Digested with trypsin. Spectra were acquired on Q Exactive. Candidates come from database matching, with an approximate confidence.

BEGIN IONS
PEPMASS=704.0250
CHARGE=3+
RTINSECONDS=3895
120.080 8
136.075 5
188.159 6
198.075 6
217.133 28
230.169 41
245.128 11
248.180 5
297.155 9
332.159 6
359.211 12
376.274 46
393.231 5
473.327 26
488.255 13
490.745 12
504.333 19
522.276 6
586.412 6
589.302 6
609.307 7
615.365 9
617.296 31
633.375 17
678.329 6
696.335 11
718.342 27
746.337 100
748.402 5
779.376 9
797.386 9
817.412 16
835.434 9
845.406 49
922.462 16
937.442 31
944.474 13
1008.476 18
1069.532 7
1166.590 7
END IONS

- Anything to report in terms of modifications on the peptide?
  Affirmative: a TMT 6/10/11-plex tag on the N-terminus and a TMT 6/10/11-plex tag on K14.

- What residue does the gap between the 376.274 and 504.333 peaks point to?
  Gap of 128.059 observed, consistent with residue mass 128.059 for glutamine (Q).

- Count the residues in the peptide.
  It contains 14 residues.

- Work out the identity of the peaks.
  376.274 [y1 +K(+229.16)], 504.333 [y2 +Q], 633.375 [y3 +E], 748.402 [y4 +D], 835.434 [y5 +S], 922.462 [y6 +S], 1069.532 [y7 +F], 1166.590 [y8 +P], 359.211 [b1 +(+229.16)-E], 488.255 [b2 +E], 617.296 [b3 +E], 746.337 [b4 +E], 845.406 [b5 +V], 944.474 [b6 +V], 615.365 [y3-H2O], 589.302 [a3], 718.342 [a4], 817.412 [a5], 217.133 [int. PF-CO], 245.128 [int. PF], 332.159 [int. PFS], 120.080 [immonium F], 230.169 [whole tag]

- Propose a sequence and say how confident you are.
  1) (+229.16)-EEEEVVPFSSDEQK(+229.16) (confident, 99%)

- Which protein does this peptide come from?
  Zinc finger protein 185 (ZNF185, O15231), residues 162 to 175.

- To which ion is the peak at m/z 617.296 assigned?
  Ion: b3. m/z: 617.296. Corresponds to the first 3 residues (EEE), charge 1+.

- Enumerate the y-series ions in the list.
  y1, y2, y3, y4, y5, y6, y7 and y8.